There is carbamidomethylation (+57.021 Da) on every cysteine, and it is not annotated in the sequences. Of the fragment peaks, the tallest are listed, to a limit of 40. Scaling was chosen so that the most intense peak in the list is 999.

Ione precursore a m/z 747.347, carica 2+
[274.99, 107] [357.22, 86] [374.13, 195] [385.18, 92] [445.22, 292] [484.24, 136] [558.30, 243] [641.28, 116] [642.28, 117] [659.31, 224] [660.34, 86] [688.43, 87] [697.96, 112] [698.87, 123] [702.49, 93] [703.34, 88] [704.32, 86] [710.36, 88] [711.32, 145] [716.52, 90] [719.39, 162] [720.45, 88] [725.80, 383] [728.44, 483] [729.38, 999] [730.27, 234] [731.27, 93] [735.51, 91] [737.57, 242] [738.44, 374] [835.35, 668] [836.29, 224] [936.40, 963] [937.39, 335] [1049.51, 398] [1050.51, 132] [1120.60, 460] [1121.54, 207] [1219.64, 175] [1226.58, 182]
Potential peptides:
1. NCVAITSPTSGACR: 0.90
PTMs: only the fixed ones
Elemental formula: C58H100N20O22S2
Calculated mass: 1492.6762 Da
Backbone bonds with an ion: 5 of 13
Protein match: Uncharacterized protein (CHLRE_16g668700v5, A0A2K3CUE0)
Position in protein: 200-213
Organism: Chlamydomonas reinhardtii
Stretches of unproven order: N1-C2, S7-R14
Marked peaks: 835.35 = y8, 936.40 = y9 +T, 1049.51 = y10 +I, 1120.60 = y11 +A, 1219.64 = y12 +V, 274.99 = b2 +NC, 374.13 = b3 +V, 445.22 = b4 +A, 558.30 = b5 +I, 659.31 = b6 +T, 357.22 = b3-17, 641.28 = b6-18, 642.28 = b6-17, 728.44 = b7-18, 738.44 = precursor-18^2, 660.34 = b6 M+1, 836.29 = y8 M+1, 937.39 = y9 M+1, 1050.51 = y10 M+1, 1121.54 = y11 M+1

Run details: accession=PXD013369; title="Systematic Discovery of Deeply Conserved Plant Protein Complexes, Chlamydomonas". Source species: Chlamydomonas reinhardtii. Sample conditions: run type: fraction series; material: whole cells; fraction: 50. Peptides were generated by digestion with trypsin. Fragment ions were generated by CID. Expect fragment mass errors of up to 0.5 m/z.